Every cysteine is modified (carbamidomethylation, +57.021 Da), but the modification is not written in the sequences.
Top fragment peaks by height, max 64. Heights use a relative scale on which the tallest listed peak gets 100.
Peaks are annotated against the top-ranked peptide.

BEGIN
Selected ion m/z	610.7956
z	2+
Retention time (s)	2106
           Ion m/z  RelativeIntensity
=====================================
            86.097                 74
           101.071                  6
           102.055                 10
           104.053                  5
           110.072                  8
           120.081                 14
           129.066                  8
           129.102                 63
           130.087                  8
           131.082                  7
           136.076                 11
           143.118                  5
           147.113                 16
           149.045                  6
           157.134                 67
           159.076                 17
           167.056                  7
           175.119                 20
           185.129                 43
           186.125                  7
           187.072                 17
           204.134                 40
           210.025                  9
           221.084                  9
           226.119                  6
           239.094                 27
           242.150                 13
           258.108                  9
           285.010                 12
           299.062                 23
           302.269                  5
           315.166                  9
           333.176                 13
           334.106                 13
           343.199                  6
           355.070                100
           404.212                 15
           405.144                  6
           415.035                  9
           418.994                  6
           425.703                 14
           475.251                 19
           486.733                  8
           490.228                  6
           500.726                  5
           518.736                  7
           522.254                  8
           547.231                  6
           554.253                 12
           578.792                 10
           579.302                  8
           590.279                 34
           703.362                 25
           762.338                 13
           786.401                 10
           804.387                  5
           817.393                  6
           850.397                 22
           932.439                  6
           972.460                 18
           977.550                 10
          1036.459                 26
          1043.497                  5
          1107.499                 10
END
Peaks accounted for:
- 147.113: y1 +K
- 204.134: y2 +G
- 333.176: y3 +E
- 404.212: y4 +A
- 475.251: y5 +A
- 590.279: y6 +D
- 703.362: y7 +L
- 850.397: y8 +M[+15.9949]
- 425.703: y8(2+)
- 490.228: y9(2+) +E
- 1036.459: y10 +G
- 518.736: y10(2+)
- 1107.499: y11 +A
- 554.253: y11(2+)
- 185.129: b2 +LA
- 242.150: b3 +G
- 129.102: y1-18
- 130.087: y1-17
- 186.125: y2-18
- 315.166: y3-18
- 786.401: y8-64
- 972.460: y10-64
- 486.733: y10-64(2+)
- 1043.497: y11-64
- 522.254: y11-64(2+)
- 157.134: a2
- 578.792: precursor-64(2+)
- 101.071: int. AG-28
- 129.066: int. AG
- 159.076: int. GE-28
- 187.072: int. GE
- 258.108: int. AGE
- 334.106: int. GEM[+15.9949]
- 405.144: int. AGEM[+15.9949]
- 86.097: Imm-L/I
- 102.055: Imm-E
- 104.053: Imm-M
Best match: LAGEM[+15.9949]LDAAEGK, high, 99%
Mass error: +1.0 ppm; Intensity explained: 66%; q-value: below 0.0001; Neutral mass: 1219.577 Da

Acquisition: Peptides were generated by digestion with trypsin. MS/MS on Q Exactive HF-X, fragmentation by HCD.